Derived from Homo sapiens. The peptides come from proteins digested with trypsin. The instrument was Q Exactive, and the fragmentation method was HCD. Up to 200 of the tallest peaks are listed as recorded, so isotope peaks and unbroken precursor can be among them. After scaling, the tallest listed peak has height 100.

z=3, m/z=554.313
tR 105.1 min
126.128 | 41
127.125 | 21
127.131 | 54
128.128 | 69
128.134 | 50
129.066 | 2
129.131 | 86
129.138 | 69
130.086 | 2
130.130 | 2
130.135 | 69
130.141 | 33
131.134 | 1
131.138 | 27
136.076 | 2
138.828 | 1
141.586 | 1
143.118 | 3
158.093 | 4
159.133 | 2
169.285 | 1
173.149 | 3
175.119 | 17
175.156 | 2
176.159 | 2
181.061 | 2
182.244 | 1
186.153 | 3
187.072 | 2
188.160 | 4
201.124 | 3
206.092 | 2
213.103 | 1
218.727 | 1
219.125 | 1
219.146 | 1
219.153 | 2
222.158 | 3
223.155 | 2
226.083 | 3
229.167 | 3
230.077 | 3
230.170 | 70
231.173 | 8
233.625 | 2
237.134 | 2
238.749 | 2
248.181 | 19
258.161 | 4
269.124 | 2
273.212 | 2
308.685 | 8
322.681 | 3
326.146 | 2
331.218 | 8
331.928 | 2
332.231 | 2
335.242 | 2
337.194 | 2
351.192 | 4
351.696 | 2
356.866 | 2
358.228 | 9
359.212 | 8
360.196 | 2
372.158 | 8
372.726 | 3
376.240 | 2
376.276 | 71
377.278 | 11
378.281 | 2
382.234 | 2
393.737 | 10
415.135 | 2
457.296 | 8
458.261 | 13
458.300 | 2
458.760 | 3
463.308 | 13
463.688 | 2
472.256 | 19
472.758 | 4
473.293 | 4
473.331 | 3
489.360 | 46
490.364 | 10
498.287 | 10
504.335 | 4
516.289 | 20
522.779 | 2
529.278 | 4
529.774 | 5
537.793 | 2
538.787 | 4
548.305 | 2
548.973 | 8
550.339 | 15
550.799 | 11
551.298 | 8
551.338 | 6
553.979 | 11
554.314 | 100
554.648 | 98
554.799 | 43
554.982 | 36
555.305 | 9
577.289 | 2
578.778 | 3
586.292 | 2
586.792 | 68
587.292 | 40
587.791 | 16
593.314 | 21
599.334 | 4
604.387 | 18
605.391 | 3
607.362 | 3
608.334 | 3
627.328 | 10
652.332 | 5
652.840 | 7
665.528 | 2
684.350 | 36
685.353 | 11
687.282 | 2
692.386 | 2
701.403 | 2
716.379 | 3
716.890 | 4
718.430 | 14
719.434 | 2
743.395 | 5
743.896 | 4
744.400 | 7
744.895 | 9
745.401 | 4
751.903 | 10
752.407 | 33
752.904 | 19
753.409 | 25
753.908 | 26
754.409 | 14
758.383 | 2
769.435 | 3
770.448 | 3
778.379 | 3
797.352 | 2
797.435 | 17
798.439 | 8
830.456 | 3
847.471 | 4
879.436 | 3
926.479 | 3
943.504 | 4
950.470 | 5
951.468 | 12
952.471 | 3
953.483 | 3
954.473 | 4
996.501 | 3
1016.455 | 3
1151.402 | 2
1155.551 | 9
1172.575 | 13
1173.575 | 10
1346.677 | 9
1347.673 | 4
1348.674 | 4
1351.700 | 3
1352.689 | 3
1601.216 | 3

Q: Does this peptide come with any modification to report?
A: Yes. To report: a TMT 6/10/11-plex tag on the N-terminus and a TMT 6/10/11-plex tag on K10.

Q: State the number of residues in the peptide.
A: Length: 10 residues.

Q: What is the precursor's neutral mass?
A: Computed: 1659.917 Da. Method: (m/z − 1.00728) × 3.

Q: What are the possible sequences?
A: (+229.16)-EREGLENDLK(+229.16) (prob. 99%)

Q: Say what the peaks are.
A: 554.31 p^3, 554.65 p^3 iso1, 129.13 tag reporter, 376.28 y1, 230.17 intact tag, 130.14 tag reporter, 128.13 tag reporter, 129.14 tag reporter, 586.79 b8^2, 127.13 tag reporter, 128.13 tag reporter, 489.36 y2, 126.13 tag reporter, 587.29 b8^2 iso1, 684.35 b4-NH3, 554.98 p^3 iso2, 130.14 tag reporter, 131.14 tag reporter, 127.13 tag reporter, 472.26 b6^2, 604.39 y3, 797.44 b5-NH3, 587.79 b8^2 iso2, 718.43 y4, 1172.58 b8, 377.28 y1 iso1, 685.35 b4-NH3 iso1, 1173.58 b8 iso1, 490.36 y2 iso1, 498.29 b2-NH3, 627.33 b3-NH3, 1155.55 b8-NH3, 359.21 b1, 798.44 b5-NH3 iso1, 331.22 a1, 231.17 intact tag iso1, 351.19 b4^2, 943.50 b6, 847.47 y5, 529.28 b7^2, 472.76 b6^2 iso1, 258.16 b2^2, 605.39 y3 iso1, 926.48 b6-NH3, 230.08 ND internal, 322.68 b3^2, 719.43 y4 iso1, 351.70 b4^2 iso1, 378.28 y1 iso2, 701.40 y4-NH3, 548.31 p-H2O^3, 130.13 tag reporter, 187.07 EG internal, 131.13 tag reporter

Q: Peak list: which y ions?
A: y1, y2, y3, y4 and y5.

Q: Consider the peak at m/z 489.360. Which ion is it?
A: Identity of m/z 489.360: y2 - the last 2 residues (LK), charge 1+.

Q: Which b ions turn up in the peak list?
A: b1, b2, b3, b4, b6, b7 and b8.

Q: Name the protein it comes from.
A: Programmed cell death 6-interacting protein (PDCD6IP, Q8WUM4), residues 565 to 574.